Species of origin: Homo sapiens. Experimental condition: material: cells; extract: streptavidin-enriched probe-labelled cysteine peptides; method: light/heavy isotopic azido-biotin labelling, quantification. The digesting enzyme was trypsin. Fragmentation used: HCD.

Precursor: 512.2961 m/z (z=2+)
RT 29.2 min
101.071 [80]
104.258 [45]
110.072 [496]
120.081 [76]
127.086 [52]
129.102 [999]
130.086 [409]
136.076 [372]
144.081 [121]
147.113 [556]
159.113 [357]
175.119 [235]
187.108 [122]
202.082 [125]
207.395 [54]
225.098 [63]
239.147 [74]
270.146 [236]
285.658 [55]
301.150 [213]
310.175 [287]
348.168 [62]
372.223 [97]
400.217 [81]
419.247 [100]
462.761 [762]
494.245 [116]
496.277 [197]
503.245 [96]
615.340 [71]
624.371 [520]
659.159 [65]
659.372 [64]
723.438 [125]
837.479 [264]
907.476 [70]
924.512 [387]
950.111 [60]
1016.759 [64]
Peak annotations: y1 = 147.113, y2 = 310.175, y4 = 496.277, y5 = 624.371, y6 = 723.438, y7 = 837.479, y7 2+ = 419.247, y8 = 924.512, y8 2+ = 462.761, b2 = 187.108, b3 = 301.150, b4 = 400.217, b6 = 615.340, y1-H2O = 129.102, y1-NH3 = 130.086, y8-NH3 = 907.476, a2 = 159.113, a4 = 372.223, int SN = 202.082, imm Y = 136.076
Leading candidate: VSNVKSVYK - 99%
Modifications: none; Monoisotopic mass: 1022.5760 Da; Error: +1.6 ppm; Intensity explained: 74%; Protein match: DNA replication licensing factor MCM4 (MCM4, P33991); Observed mass: 1022.578 Da; Residues whose order the peaks leave open: none